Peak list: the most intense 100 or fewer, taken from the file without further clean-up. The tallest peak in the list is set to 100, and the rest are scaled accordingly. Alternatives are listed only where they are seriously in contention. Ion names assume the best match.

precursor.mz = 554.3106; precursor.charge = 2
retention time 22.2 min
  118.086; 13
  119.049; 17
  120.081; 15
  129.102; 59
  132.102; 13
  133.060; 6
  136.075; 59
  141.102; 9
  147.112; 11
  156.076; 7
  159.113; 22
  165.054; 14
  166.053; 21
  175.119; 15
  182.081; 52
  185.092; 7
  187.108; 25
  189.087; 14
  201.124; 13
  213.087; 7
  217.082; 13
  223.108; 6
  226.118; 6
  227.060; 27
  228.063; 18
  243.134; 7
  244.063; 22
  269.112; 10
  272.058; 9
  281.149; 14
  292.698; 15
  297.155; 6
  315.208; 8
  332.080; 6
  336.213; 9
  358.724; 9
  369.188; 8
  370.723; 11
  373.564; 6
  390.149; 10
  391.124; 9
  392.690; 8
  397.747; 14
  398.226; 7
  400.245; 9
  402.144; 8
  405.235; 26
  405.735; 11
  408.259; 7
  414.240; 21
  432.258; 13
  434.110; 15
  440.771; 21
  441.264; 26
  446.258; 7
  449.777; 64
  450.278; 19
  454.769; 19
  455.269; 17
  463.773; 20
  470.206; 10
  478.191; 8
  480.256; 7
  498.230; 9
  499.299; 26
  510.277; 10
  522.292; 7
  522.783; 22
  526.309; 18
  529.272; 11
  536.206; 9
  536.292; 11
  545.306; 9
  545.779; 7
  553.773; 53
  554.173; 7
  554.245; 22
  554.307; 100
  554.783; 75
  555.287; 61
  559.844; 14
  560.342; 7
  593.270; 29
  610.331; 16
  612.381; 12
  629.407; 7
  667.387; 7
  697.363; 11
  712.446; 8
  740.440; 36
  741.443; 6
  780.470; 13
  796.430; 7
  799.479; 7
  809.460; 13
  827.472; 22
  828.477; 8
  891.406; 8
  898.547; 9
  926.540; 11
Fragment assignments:
182.081	y(1)
281.149	y(2)
499.299	b(4)
612.381	b(5)
740.440	b(6)
370.723	b(6)(2+)
827.472	b(7)
414.240	b(7)(2+)
926.540	b(8)
463.773	b(8)(2+)
809.460	b(7)-H2O
405.235	b(7)-H2O(2+)
454.769	b(8)-H2O(2+)
712.446	a(6)
799.479	a(7)
898.547	a(8)
545.306	precursor-H2O(2+)
554.307	precursor(2+)
136.075	immonium Y
405.735	b(7)-H2O(2+)+i
455.269	b(8)-H2O(2+)+i
741.443	b(6)+i
828.477	b(7)+i
Proposed sequence: RVKDIQSVY (confident)
Elemental formula: C49H82N14O15
Monoisotopic mass: 1106.6084 Da
Bond coverage: 5 of 8
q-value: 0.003
Source protein: Protein artemis (DCLRE1C, Q96SD1)
Position in protein: 155-163
Order taken from the database: R1-D4

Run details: The origin of the sample is Homo sapiens. The sample: strain: LP-1; material: cell line MHC class I immunopeptides; extract: 20% acetonitrile C18 elution. Digestion: none; peptides measured without protease treatment. The instrument in this experiment was Q Exactive; ions were fragmented by HCD.